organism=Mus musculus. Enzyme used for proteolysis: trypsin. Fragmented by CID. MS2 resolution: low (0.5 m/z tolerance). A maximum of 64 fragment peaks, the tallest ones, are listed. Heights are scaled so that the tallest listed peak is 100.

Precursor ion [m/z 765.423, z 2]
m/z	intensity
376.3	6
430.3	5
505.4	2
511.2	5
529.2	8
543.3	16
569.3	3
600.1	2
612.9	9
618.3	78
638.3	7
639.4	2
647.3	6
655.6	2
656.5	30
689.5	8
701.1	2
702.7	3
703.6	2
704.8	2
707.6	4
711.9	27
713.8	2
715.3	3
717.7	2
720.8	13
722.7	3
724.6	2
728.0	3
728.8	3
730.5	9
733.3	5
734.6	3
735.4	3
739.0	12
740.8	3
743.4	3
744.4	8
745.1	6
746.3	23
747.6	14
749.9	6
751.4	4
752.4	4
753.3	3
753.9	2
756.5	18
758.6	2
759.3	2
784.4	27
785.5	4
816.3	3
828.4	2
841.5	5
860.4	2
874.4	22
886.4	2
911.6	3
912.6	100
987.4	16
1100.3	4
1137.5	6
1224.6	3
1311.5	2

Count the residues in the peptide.
13 residues long.

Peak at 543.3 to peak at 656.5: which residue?
It works out to 113.2, which fits leucine or isoleucine (L/I) (residue mass 113.1).

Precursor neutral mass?
The expression (m/z − 1.00728) × 2 evaluates to 1528.831 Da.

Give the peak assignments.
618.3 = y6, 689.5 = y7 +A, 746.3 = y8 +G, 874.4 = y9 +Q, 987.4 = y10 +L, 430.3 = b2 +[TMT6plex]-SL, 543.3 = b3 +L, 656.5 = b4 +L, 784.4 = b5 +Q, 841.5 = b6 +G, 912.6 = b7 +A, 1137.5 = b9 +PQ, 1224.6 = b10 +S, 785.5 = b5 iso1

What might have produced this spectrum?
[TMT6plex]-SLLLQGAPQSSEA, probability 0.99

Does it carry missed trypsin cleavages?
No, none.